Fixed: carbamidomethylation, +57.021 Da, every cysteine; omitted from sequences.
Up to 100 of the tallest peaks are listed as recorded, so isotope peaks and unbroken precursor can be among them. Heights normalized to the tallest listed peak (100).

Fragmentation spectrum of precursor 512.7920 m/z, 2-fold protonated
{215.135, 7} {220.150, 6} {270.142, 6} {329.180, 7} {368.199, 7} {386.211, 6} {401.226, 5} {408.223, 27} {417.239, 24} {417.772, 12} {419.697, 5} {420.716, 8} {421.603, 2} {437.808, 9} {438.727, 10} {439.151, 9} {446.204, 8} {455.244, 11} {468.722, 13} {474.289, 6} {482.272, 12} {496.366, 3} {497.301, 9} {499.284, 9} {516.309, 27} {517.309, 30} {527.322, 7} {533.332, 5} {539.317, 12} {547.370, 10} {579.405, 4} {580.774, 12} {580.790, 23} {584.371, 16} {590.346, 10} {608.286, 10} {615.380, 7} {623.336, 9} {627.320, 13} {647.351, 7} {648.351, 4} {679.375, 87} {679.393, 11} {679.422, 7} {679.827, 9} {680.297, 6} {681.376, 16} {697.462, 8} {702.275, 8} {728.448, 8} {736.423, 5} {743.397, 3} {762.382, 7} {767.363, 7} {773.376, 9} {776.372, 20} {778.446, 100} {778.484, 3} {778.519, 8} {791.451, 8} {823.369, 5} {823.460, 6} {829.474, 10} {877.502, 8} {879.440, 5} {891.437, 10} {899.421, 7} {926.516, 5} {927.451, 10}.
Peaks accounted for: 417.239 y3; 516.309 y4; 679.375 y5; 778.446 y6; 877.502 y7; 499.284 y4-17
Suggested sequence: FVVYVLER, probability 99%
Chemical formula: C50H77N11O12; Monoisotopic mass: 1023.5753 Da; Precursor mass error: -5.7 ppm; Intensity explained: 31%; Backbone bonds with an ion: 5 of 7; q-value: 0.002; Taxon: Caulobacter vibrioides; Specificity: one end was not made by the enzyme; Residues whose order the peaks leave open: L6-R8

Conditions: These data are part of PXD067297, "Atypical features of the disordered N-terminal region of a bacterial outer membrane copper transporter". Sample: Caulobacter vibrioides NA1000. Protease: trypsin. What were the spectra measured on? timsTOF Pro.